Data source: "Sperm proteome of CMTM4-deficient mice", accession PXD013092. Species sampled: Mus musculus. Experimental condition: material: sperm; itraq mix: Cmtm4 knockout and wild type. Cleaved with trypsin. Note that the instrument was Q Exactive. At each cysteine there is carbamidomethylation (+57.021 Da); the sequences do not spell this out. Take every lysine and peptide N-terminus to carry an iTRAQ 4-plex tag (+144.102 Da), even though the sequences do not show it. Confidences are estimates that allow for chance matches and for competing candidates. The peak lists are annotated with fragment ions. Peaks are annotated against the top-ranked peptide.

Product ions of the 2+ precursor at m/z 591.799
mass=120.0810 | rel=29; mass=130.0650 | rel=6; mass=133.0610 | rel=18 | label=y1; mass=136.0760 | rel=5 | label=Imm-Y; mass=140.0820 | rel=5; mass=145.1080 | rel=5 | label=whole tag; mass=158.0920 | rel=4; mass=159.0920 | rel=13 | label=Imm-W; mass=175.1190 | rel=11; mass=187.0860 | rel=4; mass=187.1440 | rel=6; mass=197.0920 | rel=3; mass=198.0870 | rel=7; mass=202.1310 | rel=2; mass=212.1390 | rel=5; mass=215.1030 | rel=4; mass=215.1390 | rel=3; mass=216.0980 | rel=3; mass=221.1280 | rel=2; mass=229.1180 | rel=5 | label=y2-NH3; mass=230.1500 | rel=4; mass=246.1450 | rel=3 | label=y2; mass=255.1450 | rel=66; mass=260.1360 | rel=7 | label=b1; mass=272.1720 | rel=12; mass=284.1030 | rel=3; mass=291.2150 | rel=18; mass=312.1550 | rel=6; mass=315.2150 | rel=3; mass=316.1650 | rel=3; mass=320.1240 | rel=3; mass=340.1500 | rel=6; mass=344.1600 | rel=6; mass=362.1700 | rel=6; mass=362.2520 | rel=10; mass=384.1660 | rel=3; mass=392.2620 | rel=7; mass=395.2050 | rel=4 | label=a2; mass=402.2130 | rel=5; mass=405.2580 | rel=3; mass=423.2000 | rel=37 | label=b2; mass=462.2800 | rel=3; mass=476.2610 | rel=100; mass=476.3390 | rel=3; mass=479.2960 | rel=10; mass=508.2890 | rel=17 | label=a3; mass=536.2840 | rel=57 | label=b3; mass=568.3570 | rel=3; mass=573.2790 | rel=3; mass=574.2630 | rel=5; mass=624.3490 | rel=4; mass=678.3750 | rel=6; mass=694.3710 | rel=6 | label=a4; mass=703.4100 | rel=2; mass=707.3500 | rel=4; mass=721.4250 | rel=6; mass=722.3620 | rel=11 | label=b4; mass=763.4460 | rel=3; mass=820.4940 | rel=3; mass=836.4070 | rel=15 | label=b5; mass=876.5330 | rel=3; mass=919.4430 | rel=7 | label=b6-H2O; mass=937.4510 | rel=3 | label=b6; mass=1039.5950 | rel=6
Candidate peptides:
  DYIWNTLN (near certain)
PTMs: only the fixed ones; Formula: C52[13C]3H79N12[15N]O16; Bond coverage: 7 of 7; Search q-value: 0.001; Protein: Citrate synthase, mitochondrial (Cs, Q9CZU6); Termini: one end was not made by the enzyme